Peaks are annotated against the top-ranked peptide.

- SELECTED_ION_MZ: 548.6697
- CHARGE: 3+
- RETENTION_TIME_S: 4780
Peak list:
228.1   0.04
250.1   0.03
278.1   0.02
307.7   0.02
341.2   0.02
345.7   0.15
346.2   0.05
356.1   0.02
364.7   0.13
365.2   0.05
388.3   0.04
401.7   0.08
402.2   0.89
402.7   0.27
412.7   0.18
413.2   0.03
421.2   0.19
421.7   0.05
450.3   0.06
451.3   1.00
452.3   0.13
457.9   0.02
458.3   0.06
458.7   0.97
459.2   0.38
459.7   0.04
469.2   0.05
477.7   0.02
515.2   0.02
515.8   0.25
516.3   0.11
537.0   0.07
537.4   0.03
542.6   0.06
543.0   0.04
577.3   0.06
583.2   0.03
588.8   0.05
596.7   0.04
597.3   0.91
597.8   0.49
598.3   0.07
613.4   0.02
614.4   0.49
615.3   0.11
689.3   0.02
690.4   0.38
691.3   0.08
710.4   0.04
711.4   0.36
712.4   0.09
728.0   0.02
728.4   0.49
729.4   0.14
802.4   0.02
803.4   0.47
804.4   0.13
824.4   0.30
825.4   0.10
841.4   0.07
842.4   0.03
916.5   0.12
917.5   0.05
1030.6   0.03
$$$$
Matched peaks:
451.3 y1
614.4 y2
728.4 y3
364.7 y3 2+
841.4 y4
421.2 y4 2+
477.7 y5 2+
577.3 b3
690.4 b4
345.7 b4 2+
803.4 b5
402.2 b5 2+
916.5 b6
458.7 b6 2+
1030.6 b7
515.8 b7 2+
597.3 b8 2+
710.4 y3-H2O
711.4 y3-NH3
412.7 y4-NH3 2+ or y4-H2O 2+
452.3 y1 isotope
615.3 y2 isotope
691.3 b4 isotope
712.4 y3-NH3 isotope
729.4 y3 isotope
804.4 b5 isotope
842.4 y4 isotope
917.5 b6 isotope
Candidates:
1. [TMTpro]-ASNLLLNYK[TMTpro] | secure, 99%
Formula: C63[13C]14H128N14[15N]4O20; Calculated monoisotopic mass: 1642.9903 Da; Error: -1.9 ppm; Precursor neutral mass: 1642.987 Da; Order taken from the database: A1-N3

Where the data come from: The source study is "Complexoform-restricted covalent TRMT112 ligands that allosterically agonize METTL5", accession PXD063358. Biological source: Homo sapiens. Recorded for this sample: strain: Ramos; material: cells; extract: streptavidin enrichment of probe-labelled proteins (protein-directed ABPP); method: TMT multiplex, MS3, Orbitrap; multiplexed conditions: DMSO or competitors FWG-1A, FWG-1B, FWG-2A, FWG-2B (50 µM, 3 h) followed by alkyne probes FWG-3A, FWG-3B, FWG-4A, FWG-4B (10 µM, 1 h); fraction: 10. Proteins were subjected to digestion with trypsin. Fragmentation type: CID. The fragment scans are low resolution (about ±0.5 m/z).